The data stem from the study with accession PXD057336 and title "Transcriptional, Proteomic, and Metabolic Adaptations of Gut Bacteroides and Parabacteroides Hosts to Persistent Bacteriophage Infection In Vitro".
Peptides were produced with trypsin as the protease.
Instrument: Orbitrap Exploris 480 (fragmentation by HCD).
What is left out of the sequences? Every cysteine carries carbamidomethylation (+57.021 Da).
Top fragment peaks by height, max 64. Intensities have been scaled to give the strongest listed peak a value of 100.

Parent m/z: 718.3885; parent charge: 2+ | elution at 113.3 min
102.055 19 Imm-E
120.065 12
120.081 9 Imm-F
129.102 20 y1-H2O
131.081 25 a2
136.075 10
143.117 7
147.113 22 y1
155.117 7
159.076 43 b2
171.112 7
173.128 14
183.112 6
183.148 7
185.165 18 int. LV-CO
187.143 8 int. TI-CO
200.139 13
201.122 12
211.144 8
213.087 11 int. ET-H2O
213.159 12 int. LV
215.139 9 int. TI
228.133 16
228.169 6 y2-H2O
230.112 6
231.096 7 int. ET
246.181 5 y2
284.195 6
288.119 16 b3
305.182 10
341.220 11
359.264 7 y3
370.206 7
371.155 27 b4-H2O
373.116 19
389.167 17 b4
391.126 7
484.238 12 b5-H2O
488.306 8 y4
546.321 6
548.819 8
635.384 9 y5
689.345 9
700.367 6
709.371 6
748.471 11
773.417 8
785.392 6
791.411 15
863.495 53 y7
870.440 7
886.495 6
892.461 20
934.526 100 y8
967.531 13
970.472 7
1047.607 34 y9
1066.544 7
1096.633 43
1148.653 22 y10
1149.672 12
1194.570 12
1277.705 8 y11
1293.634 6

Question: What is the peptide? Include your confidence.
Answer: SAETIADLFELVK (prob. 0.99)

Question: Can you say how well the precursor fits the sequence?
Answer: Calculated m/z 718.3876 implies an error of +1.3 ppm.

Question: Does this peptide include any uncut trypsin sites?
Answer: None present.

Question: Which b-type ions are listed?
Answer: b2, b3 and b4.

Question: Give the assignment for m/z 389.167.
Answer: The m/z 389.167 peak is b4, meaning the first 4 residues (SAET), charge 1+.